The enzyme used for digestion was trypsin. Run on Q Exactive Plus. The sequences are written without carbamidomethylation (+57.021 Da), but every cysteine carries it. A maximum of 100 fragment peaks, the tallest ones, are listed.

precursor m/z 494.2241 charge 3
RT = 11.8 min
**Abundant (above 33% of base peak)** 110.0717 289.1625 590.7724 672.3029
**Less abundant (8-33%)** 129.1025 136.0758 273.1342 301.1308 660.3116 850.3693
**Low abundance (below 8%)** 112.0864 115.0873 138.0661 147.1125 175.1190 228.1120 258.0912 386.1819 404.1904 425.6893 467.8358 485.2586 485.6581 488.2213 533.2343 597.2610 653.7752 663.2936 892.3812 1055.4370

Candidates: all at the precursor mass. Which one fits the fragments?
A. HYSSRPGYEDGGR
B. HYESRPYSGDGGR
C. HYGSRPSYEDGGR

HYSSRPGYEDGGR (A). Matched b and y ion counts: 10 for A, 7 for B and 8 for C.

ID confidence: secure, 99%
Peak identities: imm(H) (110.0717); imm(R-NH3) (112.0864); imm(Y) (136.0758); y1+ (175.1190); a2+ (273.1342); y3+ (289.1625); b2+ (301.1308); y4-H2O+ (386.1819); y4+ (404.1904); y8++ (425.6893); parent-H2O+++ (488.2213); y5+ (533.2343); y11++ (590.7724); b12++ (653.7752); y12-H2O++ (663.2936); y12++ (672.3029); y8+ (850.3693)